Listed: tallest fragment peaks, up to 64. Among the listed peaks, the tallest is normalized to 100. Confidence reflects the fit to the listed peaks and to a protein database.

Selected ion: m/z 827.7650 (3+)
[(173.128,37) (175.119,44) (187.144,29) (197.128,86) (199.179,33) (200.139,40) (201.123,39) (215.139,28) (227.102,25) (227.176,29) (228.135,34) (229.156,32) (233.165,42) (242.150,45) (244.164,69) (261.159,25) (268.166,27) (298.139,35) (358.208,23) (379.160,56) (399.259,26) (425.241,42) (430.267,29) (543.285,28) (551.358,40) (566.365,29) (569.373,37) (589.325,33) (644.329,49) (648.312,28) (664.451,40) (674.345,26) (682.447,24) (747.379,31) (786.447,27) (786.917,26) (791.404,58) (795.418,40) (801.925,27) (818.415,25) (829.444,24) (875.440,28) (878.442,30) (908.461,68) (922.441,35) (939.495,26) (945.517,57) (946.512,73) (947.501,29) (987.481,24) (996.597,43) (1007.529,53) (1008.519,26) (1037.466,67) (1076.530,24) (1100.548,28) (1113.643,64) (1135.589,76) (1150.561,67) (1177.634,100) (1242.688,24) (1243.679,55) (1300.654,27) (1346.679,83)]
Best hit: LFPHEVANVQPVLDMFTGQNPK
ID confidence: good
Could also be: none found
Mods: none
Monoisotopic mass: 2480.2522 Da
Cleavages seen: 12 of 21
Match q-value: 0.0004
Observed mass: 2480.273 Da
Order taken from the database: L1-F2, H4-N8, P11-V12, G18-N20, P21-K22
Identified fragments: 244.164: y2 | 543.285: y5 | 644.329: y6 | 791.404: y7 | 922.441: y8 | 1037.466: y9 | 1150.561: y10 | 1346.679: y12 | 261.159: b2 | 358.208: b3 | 908.461: b8 | 1007.529: b9 | 1135.589: b10 | 233.165: a2 | 425.241: int PVLD | 648.312: int PHEVAN

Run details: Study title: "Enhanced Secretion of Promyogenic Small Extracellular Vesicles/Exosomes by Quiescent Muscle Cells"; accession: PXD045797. The sample was sourced from Mus musculus. Sample conditions: strain: C2C12A2 myoblast subclone; material: small extracellular vesicles (exosomes) from culture supernatant; extract: ultracentrifugation exosome pellet, SDS-PAGE in-gel trypsin digest. The proteins underwent trypsin digestion. Mass spectrometer Orbitrap Exploris 240, fragmentation HCD.